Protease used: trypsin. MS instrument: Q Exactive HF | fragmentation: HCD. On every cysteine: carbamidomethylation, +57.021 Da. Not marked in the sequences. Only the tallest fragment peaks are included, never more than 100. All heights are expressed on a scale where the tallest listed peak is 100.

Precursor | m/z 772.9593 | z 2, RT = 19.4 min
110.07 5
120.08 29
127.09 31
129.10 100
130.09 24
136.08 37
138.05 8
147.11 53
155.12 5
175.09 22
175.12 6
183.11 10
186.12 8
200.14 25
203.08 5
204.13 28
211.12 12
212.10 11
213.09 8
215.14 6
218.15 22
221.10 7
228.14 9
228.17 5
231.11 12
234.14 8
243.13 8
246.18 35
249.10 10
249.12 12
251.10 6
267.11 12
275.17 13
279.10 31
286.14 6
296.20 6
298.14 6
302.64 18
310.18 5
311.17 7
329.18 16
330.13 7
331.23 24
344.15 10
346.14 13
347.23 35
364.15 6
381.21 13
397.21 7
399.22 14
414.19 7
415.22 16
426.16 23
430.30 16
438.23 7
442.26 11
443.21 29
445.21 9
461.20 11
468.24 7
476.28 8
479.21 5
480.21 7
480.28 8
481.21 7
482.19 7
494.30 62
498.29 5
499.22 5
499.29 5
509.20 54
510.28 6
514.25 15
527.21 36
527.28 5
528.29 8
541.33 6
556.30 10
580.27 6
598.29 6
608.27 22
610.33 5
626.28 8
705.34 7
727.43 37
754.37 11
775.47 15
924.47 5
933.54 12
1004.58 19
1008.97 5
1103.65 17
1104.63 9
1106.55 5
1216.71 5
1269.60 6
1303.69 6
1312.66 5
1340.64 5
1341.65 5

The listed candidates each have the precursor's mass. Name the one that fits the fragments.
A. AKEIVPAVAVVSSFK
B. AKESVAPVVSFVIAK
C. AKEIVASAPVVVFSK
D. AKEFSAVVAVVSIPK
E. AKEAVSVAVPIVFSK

Choice C, AKEIVASAPVVVFSK. Matched b and y fragment ions: 10 for A, 7 for B, 13 for C, 4 for D and 8 for E.

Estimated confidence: 99%
Fragment ions: 147.11 -> y1; 234.14 -> y2; 381.21 -> y3; 480.28 -> y4; 775.47 -> y7; 933.54 -> y9; 1004.58 -> y10; 1103.65 -> y11; 1216.71 -> y12; 200.14 -> b2; 329.18 -> b3; 442.26 -> b4; 541.33 -> b5; 129.10 -> y1-18; 130.09 -> y1-17; 183.11 -> b2-17; 311.17 -> b3-18; 120.08 -> Imm-F